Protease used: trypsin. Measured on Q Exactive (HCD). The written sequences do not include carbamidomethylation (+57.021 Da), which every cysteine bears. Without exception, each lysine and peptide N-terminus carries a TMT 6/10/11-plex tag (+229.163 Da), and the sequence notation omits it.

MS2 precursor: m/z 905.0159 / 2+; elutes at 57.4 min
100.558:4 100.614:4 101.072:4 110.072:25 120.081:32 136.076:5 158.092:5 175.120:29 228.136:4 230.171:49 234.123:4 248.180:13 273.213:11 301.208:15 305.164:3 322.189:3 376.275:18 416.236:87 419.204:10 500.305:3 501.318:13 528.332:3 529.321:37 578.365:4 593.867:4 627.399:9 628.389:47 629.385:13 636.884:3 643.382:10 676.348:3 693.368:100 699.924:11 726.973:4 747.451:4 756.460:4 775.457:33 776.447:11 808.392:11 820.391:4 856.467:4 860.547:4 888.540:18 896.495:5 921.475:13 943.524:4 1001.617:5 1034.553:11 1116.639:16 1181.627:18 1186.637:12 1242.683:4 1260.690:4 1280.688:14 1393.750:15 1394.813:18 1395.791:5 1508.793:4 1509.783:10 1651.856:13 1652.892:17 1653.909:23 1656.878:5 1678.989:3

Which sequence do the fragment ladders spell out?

The precursor ion (m/z 905.0159, charge 2+) has a neutral mass of 1808.017 Da.

The y-ion series, read from the C-terminus, with a start of 19.018 (water plus a proton):
y1 175.120: +156.102 = R
y2 322.189: +147.069 = F
y? 693.368: +371.179 = a gap of unknown composition
y? 808.392: +115.024 = D
y? 921.475: +113.083 = L/I
y? 1034.553: +113.078 = L/I
y? 1181.627: +147.074 = F
y? 1280.688: +99.061 = V
y? 1508.793: +228.105 = possibly D + L/I, or E + V, or M + P, or N + N (order not shown)
The last y ion falls 300.23 short of MH+, which corresponds to A with the terminal +229.16

b ions read from the N-terminal end; the starting point is a proton (1.007):
b1 301.208: +300.201 = A with the terminal +229.16
b2 416.236: +115.028 = D
b3 529.321: +113.085 = L/I
b4 628.389: +99.068 = V
b5 775.457: +147.068 = F
b6 888.540: +113.083 = L/I
b7 1001.617: +113.077 = L/I
b8 1116.639: +115.022 = D
b10 1260.690: +144.051 = possibly G + S (order not shown)

Given the precursor mass, the b ion at 1260.690 and the y ion at 322.189 break bonds that are 227.15 apart: possibly A + R (order not shown)

So far the sequence reads ADLVFLLD(144.051 Da)(227.15 Da)FR, with masses in place of the unread parts. I and L are not distinguished.

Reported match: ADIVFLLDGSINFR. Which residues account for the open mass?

GS accounts for the 144.051 gap (calc. 144.053).
IN accounts for the 227.15 gap (calc. 227.127).
The whole peptide comes to 1808.004 Da, against 1808.017 measured.

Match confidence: 99%
Explained peaks:
y1	175.120
y2	322.189
y6	693.368
y7	808.392
y8	921.475
y9	1034.553
y10	1181.627
y11	1280.688
y13	1508.793
b1	301.208
b2	416.236
b3	529.321
b4	628.389
b5	775.457
b6	888.540
b7	1001.617
b8	1116.639
b10	1260.690
y1-NH3	158.092
y2-NH3	305.164
y3-NH3	419.204
y6-NH3	676.348
b10-H2O	1242.683
a1	273.213
a3	501.318
a6	860.547
parent-NH3++	896.495
IN internal	228.136
imm(F)	120.081
intact tag	230.171